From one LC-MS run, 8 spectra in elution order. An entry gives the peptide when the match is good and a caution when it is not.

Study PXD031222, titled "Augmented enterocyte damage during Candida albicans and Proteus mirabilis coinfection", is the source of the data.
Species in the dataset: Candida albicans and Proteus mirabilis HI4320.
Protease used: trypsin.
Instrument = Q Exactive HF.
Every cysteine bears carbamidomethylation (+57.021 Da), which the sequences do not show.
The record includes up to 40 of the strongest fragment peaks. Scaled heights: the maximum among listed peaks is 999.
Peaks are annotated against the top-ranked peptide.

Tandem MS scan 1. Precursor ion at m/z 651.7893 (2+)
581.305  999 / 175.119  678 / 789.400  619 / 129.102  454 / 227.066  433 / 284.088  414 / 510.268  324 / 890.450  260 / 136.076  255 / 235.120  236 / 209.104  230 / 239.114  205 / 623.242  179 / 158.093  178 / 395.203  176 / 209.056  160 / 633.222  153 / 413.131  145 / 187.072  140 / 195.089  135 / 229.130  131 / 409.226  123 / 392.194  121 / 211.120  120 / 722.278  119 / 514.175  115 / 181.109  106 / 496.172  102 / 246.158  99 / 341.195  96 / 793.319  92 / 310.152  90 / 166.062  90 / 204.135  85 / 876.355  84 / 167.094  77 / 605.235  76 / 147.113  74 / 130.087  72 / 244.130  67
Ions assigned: y1 +R = 175.119, y2 +A = 246.158, y4 +TY = 510.268, y5 +A = 581.305, y7 +HA = 789.400, y7++ = 395.203, y8 +T = 890.450, b2 +EN[Ammonia-loss] = 227.066, b3 +G = 284.088, b4 +E = 413.131, b5 +T = 514.175, b7 +HA = 722.278, b8 +A = 793.319, y1-NH3 = 158.093, y2-NH3 = 229.130, y3-NH3 = 392.194, b2-H2O = 209.056, b5-H2O = 496.172, b6-H2O = 633.222, b9-H2O = 876.355, int(HA-CO) = 181.109, int(GE) = 187.072, int(HA) = 209.104, int(TH-CO) = 211.120, int(TH) = 239.114, int(AAT) = 244.130, int(THA) = 310.152, immonium Y = 136.076
First choice: EN[Ammonia-loss]GETHAATYAR - moderate
Measured neutral mass: 1301.564 Da

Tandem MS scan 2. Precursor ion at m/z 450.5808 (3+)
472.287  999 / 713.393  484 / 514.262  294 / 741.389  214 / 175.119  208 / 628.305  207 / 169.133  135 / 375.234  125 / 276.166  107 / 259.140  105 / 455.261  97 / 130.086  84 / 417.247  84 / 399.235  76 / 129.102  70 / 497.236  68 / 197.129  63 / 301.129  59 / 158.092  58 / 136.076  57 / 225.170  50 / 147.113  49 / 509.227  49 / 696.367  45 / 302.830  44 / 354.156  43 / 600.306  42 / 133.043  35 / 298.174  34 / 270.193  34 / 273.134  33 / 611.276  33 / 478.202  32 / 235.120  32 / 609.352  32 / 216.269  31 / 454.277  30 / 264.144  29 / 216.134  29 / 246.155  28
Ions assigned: y1 +R = 175.119, y2 +T = 276.166, y3 +V = 375.234, y4 +P = 472.287, y5 +H = 609.352, b2 +RI = 270.193, b3 +E = 399.235, b4 +N[Deamidated] = 514.262, b6 +GG = 628.305, b7 +L = 741.389, y1-NH3 = 158.092, y2-NH3 = 259.140, y4-H2O = 454.277, y4-NH3 = 455.261, b4-NH3 = 497.236, b6-NH3 = 611.276, a6 = 600.306, a7 = 713.393, int(PV-CO) = 169.133, int(PV) = 197.129, int(HP) = 235.120, int(PVT) = 298.174
First choice: RIEN[Deamidated]GGLHPVTR - very high
Chemical formula: C57H96N20O18
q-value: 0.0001
Measured neutral mass: 1348.721 Da

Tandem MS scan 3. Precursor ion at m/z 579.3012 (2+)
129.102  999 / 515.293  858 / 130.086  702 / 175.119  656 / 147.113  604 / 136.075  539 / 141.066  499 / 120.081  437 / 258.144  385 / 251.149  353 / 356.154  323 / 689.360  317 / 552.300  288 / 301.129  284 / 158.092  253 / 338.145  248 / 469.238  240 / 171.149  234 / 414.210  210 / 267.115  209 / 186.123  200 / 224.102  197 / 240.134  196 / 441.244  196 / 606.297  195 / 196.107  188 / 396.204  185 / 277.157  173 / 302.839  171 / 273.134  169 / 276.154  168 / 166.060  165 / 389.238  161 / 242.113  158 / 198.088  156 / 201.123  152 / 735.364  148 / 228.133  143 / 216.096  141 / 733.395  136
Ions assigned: y1 +K = 147.113, y2 +E = 276.154, y3 +L = 389.238, y4 +Y = 552.300, y5 +H = 689.360, b2 +[Delta:H(2)C(2)]-GG = 141.066, b3 +T = 242.113, b4 +N = 356.154, b5 +I = 469.238, b6 +H = 606.297, y1-H2O = 129.102, y1-NH3 = 130.086, y2-H2O = 258.144, b3-H2O = 224.102, b4-H2O = 338.145, a5 = 441.244, int(TN-H2O) = 198.088, int(TN) = 216.096, int(NI) = 228.133, int(IH) = 251.149, int(HY-CO) = 273.134, int(HY) = 301.129, int(IHY) = 414.210, immonium Y = 136.075
First choice: [Delta:H(2)C(2)]-GGTNIHYLEK - high
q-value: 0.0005
Measured neutral mass: 1156.588 Da

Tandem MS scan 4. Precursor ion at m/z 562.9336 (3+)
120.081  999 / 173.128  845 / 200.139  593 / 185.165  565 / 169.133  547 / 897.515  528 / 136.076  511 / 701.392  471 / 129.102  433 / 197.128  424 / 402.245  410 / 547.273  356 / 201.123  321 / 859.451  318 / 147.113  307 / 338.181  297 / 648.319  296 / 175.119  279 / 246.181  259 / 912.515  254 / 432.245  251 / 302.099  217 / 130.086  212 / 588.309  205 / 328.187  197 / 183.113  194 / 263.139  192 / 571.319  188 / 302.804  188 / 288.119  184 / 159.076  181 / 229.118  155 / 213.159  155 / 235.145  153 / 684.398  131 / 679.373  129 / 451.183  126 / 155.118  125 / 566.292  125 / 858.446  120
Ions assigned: y1 +K = 147.113, y2 +V = 246.181, y4 +GE = 432.245, y5 +N[Deamidated] = 547.273, y6 +T = 648.319, y1-H2O = 129.102, y1-NH3 = 130.086, int(SAE) = 288.119, int(N[Deamidated]GE) = 302.099, int(SAEY) = 451.183, immonium F = 120.081, immonium Y = 136.076
First choice: VSAEYVENFTN[Deamidated]GEVK - high
Chemical formula: C74H111N17O28
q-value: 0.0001
Measured neutral mass: 1685.779 Da

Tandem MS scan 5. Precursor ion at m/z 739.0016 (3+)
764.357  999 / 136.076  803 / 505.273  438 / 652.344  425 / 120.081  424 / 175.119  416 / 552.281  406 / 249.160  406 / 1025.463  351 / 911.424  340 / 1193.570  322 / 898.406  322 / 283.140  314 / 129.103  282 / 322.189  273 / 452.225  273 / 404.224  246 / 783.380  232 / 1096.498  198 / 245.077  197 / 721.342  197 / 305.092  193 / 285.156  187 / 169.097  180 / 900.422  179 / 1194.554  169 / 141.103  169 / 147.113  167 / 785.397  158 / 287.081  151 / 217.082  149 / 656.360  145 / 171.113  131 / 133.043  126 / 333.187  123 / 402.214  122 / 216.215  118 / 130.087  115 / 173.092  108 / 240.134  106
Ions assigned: y1 +R = 175.119, y3 +AS = 333.187, y4 +A = 404.224, y5 +T = 505.273, y6 +F = 652.344, y7 +M = 783.380, y8 +D = 898.406, b6 = 656.360, b7 +E = 785.397, b8 +D = 900.422, immonium F = 120.081
First choice: KAIDEVEDEDTADMFTAASR with an M+1 precursor - very high
Chemical formula: C91H144N24O38S
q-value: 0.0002
Measured neutral mass: 2213.983 Da (M+1 peak)

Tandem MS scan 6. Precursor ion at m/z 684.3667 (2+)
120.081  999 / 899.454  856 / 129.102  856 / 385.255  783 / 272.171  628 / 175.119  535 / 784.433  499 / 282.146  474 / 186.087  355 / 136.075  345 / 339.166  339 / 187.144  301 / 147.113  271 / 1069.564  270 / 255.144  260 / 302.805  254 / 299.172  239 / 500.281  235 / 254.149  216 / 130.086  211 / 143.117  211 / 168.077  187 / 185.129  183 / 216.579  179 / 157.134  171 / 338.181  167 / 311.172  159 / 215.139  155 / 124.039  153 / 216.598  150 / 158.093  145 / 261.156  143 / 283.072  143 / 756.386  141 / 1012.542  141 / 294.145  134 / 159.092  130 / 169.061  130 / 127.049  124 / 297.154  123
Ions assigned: y1 +R = 175.119, y2 +P = 272.171, y3 +I = 385.255, y4 +D = 500.281, y7 +GQV = 784.433, y8 +N[Deamidated] = 899.454, y9 +L = 1012.542, y10 +G = 1069.564, b2 +QG = 186.087, b3 +L = 299.172, y2-NH3 = 255.144, b2-H2O = 168.077, b2-NH3 = 169.061, b3-NH3 = 282.146, b4-H2O = 338.181, b4-NH3 = 339.166, a2 = 158.093
First choice: QGLGLN[Deamidated]GQVDIPR - very high
Chemical formula: C58H98N18O20
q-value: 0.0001
Measured neutral mass: 1366.719 Da

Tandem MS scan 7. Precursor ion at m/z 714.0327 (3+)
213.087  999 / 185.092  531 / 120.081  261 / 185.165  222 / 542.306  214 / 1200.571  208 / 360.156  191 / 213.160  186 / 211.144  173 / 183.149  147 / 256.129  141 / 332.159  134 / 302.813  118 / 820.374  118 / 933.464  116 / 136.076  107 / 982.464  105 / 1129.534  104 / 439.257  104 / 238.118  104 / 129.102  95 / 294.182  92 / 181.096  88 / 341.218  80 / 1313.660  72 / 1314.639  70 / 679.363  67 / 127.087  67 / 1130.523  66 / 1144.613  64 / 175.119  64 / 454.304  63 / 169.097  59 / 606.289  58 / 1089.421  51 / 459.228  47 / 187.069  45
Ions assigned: y1 +R = 175.119, y6 = 542.306, y7 +H = 679.363, y10 +SSE = 982.464, y11 +F = 1129.534, y12 +A = 1200.571, y13 +I = 1313.660, b2 +[Delta:H(2)C(2)]-DA = 213.087, b3 +F = 360.156, b4 +V = 459.228, a2 = 185.092, a3 = 332.159, int(GPT-H2O) = 238.118, int(GPT) = 256.129, immonium F = 120.081
First choice: [Delta:H(2)C(2)]-DAFVGPTLIAFSSEHPGAAAR - high
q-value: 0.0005
Measured neutral mass: 2139.076 Da

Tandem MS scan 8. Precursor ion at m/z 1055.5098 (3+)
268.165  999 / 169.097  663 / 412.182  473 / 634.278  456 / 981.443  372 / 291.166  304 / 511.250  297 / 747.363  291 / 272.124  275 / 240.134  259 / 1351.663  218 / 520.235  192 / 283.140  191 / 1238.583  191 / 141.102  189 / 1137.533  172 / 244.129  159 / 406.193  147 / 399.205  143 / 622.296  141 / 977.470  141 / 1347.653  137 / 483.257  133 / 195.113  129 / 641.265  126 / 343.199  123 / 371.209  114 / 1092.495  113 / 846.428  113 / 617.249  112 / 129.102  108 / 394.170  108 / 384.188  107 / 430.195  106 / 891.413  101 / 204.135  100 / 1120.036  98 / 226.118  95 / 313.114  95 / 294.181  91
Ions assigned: y2 +GK = 204.135, y3 +S = 291.166, y4 +D = 406.193, y5 +N = 520.235, y6 +N = 634.278, y7 +I = 747.363, y8 +V = 846.428, y9 +M = 977.470, y10 +D = 1092.495, y13 +GVV = 1347.653, b5 = 430.195, y1-H2O = 129.102, y6-NH3 = 617.249, b3-H2O = 240.134, b5-H2O = 412.182, b6-H2O = 511.250, int(VPA) = 268.165, int(VN[Deamidated]G) = 272.124, int(PGQ) = 283.140, int(PAVM) = 399.205, int(PGQWGD) = 641.265
First choice: GTVN[Deamidated]GVPAVMPGQWGDHLGVVDMVINNDSGK - high
Chemical formula: C136H214N38O45S2
Measured neutral mass: 3163.508 Da